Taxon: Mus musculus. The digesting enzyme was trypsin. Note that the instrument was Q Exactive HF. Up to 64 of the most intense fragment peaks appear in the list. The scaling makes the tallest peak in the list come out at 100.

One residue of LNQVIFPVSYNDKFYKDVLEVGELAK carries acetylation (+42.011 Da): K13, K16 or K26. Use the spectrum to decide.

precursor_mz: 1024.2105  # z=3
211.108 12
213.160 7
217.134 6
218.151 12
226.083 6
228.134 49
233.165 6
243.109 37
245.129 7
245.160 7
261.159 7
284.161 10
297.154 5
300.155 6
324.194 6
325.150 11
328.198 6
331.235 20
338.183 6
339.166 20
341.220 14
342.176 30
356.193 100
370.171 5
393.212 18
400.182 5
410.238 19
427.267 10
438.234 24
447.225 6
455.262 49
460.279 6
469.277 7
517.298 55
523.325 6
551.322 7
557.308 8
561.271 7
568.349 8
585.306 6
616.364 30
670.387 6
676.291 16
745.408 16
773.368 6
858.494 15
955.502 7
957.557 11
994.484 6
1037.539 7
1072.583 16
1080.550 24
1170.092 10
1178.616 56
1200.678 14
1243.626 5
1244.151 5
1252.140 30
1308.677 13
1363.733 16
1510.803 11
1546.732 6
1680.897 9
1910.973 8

Answer: K13 (LNQVIFPVSYNDK(+42.01)FYKDVLEVGELAK). When tested against y_11 at 1200.678, y_12 at 1363.733 and y_13 at 1510.803, the placement at K13 holds and the placement at K16 does not. There is a fit between y_3 at 331.235, y_5 at 517.298 and y_6 at 616.364 and K13, and none between y_3 at 331.235, y_5 at 517.298 and y_6 at 616.364 and K26.

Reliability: 0.99
Peak assignments:
mz,ion
211.108,b_2-NH3
213.160,int VI
217.134,int FP-CO
218.151,y_2
228.134,b_2
233.165,int IF-CO
243.109,int NQ
245.129,int FP
261.159,int IF
284.161,int PVS
300.155,int GEL
328.198,a_3
331.235,y_3
338.183,b_3-H2O
339.166,b_3-NH3
341.220,int QVI
342.176,int NQV
356.193,b_3
400.182,int NDK(+42.01)
427.267,a_4
438.234,b_4-NH3
447.225,int PVSY
455.262,b_4
460.279,y_4
517.298,y_5
551.322,b_5-NH3
568.349,b_5
616.364,y_6
676.291,int PVSYND
745.408,y_7
858.494,y_8
955.502,y_16^2
957.557,y_9
1072.583,y_10
1080.550,y_18^2
1170.092,y_20-NH3^2
1178.616,y_20^2
1200.678,y_11
1243.626,y_21-NH3^2
1252.140,y_21^2
1308.677,y_22^2
1363.733,y_12
1510.803,y_13
1680.897,y_14